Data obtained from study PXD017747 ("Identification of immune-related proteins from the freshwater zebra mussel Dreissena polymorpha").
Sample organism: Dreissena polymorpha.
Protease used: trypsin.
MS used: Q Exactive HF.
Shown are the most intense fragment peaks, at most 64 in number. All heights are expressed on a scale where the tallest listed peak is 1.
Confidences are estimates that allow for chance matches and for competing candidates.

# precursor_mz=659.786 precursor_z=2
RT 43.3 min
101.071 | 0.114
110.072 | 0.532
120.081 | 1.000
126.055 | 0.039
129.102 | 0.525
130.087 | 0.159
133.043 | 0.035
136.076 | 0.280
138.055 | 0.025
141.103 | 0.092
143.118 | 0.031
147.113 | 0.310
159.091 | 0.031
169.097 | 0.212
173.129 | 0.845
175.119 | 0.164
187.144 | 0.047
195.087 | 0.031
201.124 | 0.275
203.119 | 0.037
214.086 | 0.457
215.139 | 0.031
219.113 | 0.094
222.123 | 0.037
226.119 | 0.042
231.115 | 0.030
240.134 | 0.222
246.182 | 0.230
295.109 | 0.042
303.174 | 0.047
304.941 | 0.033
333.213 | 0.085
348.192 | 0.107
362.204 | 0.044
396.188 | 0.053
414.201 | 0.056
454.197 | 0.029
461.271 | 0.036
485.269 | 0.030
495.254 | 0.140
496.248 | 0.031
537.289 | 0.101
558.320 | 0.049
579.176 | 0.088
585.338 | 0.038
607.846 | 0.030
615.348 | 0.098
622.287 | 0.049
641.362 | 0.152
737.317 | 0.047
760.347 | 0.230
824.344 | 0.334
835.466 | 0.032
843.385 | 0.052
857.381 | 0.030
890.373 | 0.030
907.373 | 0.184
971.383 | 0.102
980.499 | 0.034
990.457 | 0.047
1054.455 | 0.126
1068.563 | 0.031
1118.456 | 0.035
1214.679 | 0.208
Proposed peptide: SLFM(+15.99)SDM(+15.99)NDVK (99%)
Molecular formula: C54H87N13O21S2
Calculated monoisotopic mass: 1317.5581 Da
Backbone bonds with an ion: 7 of 10
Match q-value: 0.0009
Source protein: Uncharacterized protein (DPMN_154730, A0A9D4FLN7)
Observed mass: 1317.557 Da
Order not shown by the fragments: S1-L2, M7-D9
Peak labels: imm(F) at 120.081; y1-H2O at 129.102; y1-NH3 at 130.087; y1 at 147.113; a2 at 173.129; b2 at 201.124; y2 at 246.182; b3 at 348.192; y5 at 622.287; y6 at 737.317; y7-CH4SO at 760.347; y7 at 824.344; y8 at 971.383; y9-CH4SO at 1054.455; y9 at 1118.456